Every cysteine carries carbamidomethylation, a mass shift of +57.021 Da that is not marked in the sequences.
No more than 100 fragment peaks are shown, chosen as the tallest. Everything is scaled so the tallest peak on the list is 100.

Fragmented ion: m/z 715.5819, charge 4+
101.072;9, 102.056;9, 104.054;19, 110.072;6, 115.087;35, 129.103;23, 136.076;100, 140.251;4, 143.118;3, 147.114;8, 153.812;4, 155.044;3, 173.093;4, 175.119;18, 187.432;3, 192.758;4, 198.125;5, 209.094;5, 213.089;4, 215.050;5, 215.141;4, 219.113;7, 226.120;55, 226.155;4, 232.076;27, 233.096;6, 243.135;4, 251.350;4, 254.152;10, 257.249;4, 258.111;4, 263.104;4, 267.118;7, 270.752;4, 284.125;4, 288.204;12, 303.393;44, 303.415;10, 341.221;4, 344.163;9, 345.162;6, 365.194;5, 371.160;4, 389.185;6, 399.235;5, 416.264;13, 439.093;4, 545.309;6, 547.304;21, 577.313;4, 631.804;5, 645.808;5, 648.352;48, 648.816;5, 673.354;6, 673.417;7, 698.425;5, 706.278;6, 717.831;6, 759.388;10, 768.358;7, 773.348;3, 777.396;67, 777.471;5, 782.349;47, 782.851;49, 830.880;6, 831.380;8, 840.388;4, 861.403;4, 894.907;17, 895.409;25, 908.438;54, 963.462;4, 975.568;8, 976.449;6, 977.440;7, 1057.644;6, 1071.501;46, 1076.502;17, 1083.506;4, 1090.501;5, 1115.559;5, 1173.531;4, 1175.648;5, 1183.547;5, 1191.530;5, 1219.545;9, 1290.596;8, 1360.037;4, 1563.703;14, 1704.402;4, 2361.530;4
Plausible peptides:
1) ACIEAGTHHVDVSGEPQYMETMQLR	99%
Mods: only the fixed ones; Mass error: +7.0 ppm; Intensity explained: 70%; Bond coverage: 17 of 24; Organism: Drosophila melanogaster; Observed mass: 2858.298 Da
Ions assigned:
- imm Q, 101.07
- imm E, 102.06
- imm M, 104.05
- imm H, 110.07
- imm Y, 136.08
- y1, 175.12
- int. PQ-CO, 198.13
- int. IE-CO, 215.14
- int. PQ, 226.12
- b2, 232.08
- int. TM, 233.10
- int. IE, 243.14
- int. EAG, 258.11
- int. GEP, 284.13
- y2, 288.20
- b3, 345.16
- int. SGEP, 371.16
- int. PQY, 389.19
- y3-NH3, 399.24
- y3, 416.26
- y4, 547.30
- b12^2+, 645.81
- y5, 648.35
- y10^2+, 648.82
- b14^2+, 717.83
- y6-H2O, 759.39
- b15-H2O^2+, 773.35
- y6, 777.40
- b15^2+, 782.35
- b15^2+ iso1, 782.85
- b16^2+, 830.88
- b16^2+ iso1, 831.38
- b17^2+, 894.91
- b17^2+ iso1, 895.41
- y7, 908.44
- b18^2+, 976.45
- b9, 977.44
- y8, 1071.50
- b10, 1076.50
- b11-H2O, 1173.53
- b11, 1191.53
- b12, 1290.60
- b15, 1563.70

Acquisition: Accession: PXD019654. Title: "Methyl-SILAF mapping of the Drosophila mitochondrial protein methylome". In terms of species, the sample is from Drosophila melanogaster. The study maps mitochondrial protein methylation in Drosophila larvae using stable isotope labelling of amino acids in flies (methyl-SILAF) on holidic food. These runs appear to test whether folate species contribute methyl groups to proteins: larvae were fed heavy-labelled serine and total lysates were compared with a background run. The peptides result from digestion with trypsin. Precursors were fragmented using HCD.